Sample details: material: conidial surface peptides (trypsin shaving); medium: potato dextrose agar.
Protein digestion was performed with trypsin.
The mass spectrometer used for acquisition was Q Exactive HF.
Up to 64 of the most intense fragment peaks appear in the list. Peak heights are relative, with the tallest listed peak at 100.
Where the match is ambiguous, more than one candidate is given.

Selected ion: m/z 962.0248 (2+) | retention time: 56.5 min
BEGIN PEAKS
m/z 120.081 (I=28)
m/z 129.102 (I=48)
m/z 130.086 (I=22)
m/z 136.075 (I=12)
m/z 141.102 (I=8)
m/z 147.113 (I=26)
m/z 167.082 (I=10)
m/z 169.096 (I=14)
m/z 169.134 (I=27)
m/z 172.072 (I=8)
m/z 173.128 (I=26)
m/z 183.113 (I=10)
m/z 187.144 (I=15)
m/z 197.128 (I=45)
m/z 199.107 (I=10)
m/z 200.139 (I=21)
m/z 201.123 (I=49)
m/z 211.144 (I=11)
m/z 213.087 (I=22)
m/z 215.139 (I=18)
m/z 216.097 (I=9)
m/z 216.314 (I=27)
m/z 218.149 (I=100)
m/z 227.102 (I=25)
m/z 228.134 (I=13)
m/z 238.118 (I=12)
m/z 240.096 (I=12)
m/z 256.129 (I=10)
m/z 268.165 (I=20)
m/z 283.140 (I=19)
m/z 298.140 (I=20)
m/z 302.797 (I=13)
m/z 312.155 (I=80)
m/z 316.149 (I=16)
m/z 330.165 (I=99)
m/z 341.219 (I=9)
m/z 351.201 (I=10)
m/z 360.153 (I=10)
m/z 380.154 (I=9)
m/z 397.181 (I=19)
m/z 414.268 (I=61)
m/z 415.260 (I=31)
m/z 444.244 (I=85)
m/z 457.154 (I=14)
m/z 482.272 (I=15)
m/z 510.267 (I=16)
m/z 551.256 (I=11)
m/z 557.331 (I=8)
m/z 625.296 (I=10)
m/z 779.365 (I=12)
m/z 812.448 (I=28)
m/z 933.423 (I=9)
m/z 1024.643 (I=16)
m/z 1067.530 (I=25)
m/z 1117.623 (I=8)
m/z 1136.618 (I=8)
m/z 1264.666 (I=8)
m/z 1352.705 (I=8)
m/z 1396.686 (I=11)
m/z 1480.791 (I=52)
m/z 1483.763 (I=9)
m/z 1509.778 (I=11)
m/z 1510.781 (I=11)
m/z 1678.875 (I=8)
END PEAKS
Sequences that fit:
1. LTDIPDEDLREVLPVAK (99%)
Precursor error: -0.5 ppm
Share of listed intensity explained: 52%
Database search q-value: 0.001
Measured neutral mass: 1922.035 Da
Residues the ladder does not order: L1-T2, P5-D8, L9-V12, P14-V15
Interpreted peaks: 129.102: y1-H2O | 130.086: y1-NH3 | 147.113: y1 | 187.144: a2 | 197.128: b2-H2O | 200.139: y2-H2O | 201.123: y2-NH3 | 211.144: internal IP | 213.087: internal PD | 215.139: b2 | 218.149: y2 | 268.165: internal PVA | 312.155: b3-H2O | 330.165: b3 | 414.268: y4 | 457.154: internal PDED | 1024.643: y9 | 1396.686: b12 | 1480.791: y13 | 1509.778: b13 | 1510.781: b13 iso1